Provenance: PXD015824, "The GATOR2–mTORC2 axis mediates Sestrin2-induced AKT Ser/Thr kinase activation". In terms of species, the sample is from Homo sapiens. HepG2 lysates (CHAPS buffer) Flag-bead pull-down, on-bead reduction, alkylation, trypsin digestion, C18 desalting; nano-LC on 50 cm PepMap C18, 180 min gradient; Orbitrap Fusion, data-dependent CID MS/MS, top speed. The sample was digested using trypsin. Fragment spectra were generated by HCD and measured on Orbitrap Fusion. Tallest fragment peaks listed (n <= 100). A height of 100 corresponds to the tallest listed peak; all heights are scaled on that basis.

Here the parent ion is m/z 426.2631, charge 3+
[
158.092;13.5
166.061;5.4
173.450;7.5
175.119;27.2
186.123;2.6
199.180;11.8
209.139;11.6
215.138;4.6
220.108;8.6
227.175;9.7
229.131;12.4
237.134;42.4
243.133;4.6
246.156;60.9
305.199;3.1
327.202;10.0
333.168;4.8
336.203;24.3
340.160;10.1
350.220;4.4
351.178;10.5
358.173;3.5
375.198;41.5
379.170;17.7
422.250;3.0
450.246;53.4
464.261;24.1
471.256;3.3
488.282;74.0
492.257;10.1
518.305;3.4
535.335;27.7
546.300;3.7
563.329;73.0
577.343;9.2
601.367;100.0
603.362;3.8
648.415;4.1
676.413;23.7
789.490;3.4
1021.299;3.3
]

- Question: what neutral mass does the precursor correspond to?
  Mass (neutral) 1275.767 Da, computed as (m/z − 1.00728) × 3.

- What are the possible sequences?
  VHVNLLLLEAR - probable, 90%; VHVNLLLIEAR - unlikely, 10%
Mass alone cannot separate the I and L versions.

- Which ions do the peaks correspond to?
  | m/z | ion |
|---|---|
| 158.092 | y1-NH3 |
| 175.119 | y1 |
| 199.180 | LL-CO internal |
| 209.139 | a2 |
| 215.138 | LE-CO internal |
| 227.175 | LL internal |
| 229.131 | y2-NH3 |
| 237.134 | b2 |
| 243.133 | LE internal |
| 246.156 | y2 |
| 327.202 | VNL internal |
| 336.203 | b3 |
| 351.178 | HVN internal |
| 358.173 | y3-NH3 |
| 375.198 | y3 |
| 422.250 | a4 |
| 450.246 | b4 |
| 464.261 | HVNL internal |
| 471.256 | y4-NH3 |
| 488.282 | y4 |
| 535.335 | a5 |
| 546.300 | b5-NH3 |
| 563.329 | b5 |
| 601.367 | y5 |
| 648.415 | a6 |
| 676.413 | b6 |
| 789.490 | b7 |

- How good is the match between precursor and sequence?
  The m/z should be 426.2627 in theory, so the error is +0.9 ppm.

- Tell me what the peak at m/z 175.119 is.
  The peak at m/z 175.119 belongs to y1, i.e. the last residue (R), charge 1+.

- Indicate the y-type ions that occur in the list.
  y1, y2, y3, y4 and y5.